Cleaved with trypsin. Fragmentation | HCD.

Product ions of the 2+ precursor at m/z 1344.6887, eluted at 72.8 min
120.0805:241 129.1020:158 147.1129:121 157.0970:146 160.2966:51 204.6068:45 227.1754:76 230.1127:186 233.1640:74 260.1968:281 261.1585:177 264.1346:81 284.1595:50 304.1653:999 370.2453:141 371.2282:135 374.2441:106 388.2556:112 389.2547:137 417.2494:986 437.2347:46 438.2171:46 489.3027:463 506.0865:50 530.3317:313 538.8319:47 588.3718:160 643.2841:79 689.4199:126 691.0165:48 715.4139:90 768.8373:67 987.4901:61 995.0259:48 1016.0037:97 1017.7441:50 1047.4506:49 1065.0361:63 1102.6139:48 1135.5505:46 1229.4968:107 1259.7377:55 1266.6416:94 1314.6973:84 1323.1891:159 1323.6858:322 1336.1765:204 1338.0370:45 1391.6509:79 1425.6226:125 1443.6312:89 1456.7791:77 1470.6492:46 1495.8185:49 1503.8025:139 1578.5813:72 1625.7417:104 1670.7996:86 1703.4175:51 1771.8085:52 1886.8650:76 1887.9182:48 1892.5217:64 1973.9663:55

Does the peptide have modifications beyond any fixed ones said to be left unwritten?
Yes - carbamylation on the N-terminus.

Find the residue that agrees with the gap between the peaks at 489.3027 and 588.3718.
They sit 99.0691 apart, and that matches valine (V) (residue mass 99.0684).

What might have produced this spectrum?
(carb)-LFILQGPEEDREAESELTVTQLK
Estimated confidence: 99%
Competing matches: nothing close

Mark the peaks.
120.08,immonium F
129.10,a1
147.11,y1
157.10,b1
227.18,int IL
230.11,int TQ
233.16,int FI-CO
260.20,y2
261.16,int FI
304.17,b2
370.25,y3-H2O
371.23,y3-NH3
374.24,int FIL
388.26,y3
389.25,a3
417.25,b3
489.30,y4
530.33,b4
588.37,y5
689.42,y6
715.41,b6
987.49,y17++
1016.00,y18++
1266.64,y22++
1336.18,p-NH3++
1503.80,y13
1670.80,b14
1886.87,b16
1973.97,y17

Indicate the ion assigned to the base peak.
At m/z 304.1653 the ion is b2, which denotes the first 2 residues (LF), charge 1+.

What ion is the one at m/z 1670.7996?
Ion: b14. m/z: 1670.7996. Corresponds to the first 14 residues (LFILQGPEEDREAE), charge 1+.

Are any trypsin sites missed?
Yes; the enzyme missed 1, after R11.